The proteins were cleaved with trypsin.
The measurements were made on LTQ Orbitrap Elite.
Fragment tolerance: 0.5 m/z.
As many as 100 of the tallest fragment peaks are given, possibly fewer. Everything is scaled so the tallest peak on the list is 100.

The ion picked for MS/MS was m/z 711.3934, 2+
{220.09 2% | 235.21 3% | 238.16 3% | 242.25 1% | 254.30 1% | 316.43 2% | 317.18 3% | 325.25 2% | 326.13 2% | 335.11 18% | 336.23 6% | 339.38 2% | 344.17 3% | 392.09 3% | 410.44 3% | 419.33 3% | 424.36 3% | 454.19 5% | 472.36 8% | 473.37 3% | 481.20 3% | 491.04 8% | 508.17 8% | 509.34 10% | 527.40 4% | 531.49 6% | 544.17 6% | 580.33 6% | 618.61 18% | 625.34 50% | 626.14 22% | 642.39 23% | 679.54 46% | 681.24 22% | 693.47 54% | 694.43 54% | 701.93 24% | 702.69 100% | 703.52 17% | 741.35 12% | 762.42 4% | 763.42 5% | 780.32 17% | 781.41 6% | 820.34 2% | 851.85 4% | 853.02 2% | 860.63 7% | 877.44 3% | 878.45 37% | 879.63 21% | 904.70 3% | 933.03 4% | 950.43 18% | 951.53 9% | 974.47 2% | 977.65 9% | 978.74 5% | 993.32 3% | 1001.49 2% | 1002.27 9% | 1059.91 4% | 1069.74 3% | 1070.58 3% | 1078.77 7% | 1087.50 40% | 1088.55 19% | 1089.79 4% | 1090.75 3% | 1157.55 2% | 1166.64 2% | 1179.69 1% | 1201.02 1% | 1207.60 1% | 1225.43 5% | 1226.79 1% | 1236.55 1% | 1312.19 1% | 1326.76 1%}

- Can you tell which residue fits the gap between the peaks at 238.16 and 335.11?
  The interval measures 96.95 and matches proline (P), residue mass 97.05.

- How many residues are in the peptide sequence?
  Peptide length = 14 residues.

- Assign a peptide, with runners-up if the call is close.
  #1 ANGTTVHVGIHPSK[Label:2H(4)] (near certain, 99%)

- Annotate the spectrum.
  220.09: y2-H2O
238.16: y2
317.18: y3-H2O
335.11: y3
344.17: b4
454.19: y4-H2O
472.36: y4
473.37: y4 iso1
544.17: b6
618.61: y12++
625.34: y6-NH3
642.39: y6
681.24: b7
702.69: p-H2O++
741.35: y7
762.42: b8-H2O
763.42: b8-NH3
780.32: b8
781.41: b8 iso1
820.34: b9-NH3
878.45: y8
879.63: y8 iso1
950.43: b10
951.53: b10 iso1
977.65: y9
978.74: y9 iso1
1087.50: b11
1088.55: b11 iso1
1166.64: b12-H2O

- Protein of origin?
  Ribosomal protein uL24-like (RPL26L1, Q9UNX3), residues 90 to 103 (shared; other genes: 1).

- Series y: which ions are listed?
  y2, y3, y4, y6, y7, y8, y9 and y12.

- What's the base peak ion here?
  mz=702.69; ion=p-H2O++; description=the whole peptide after loss of water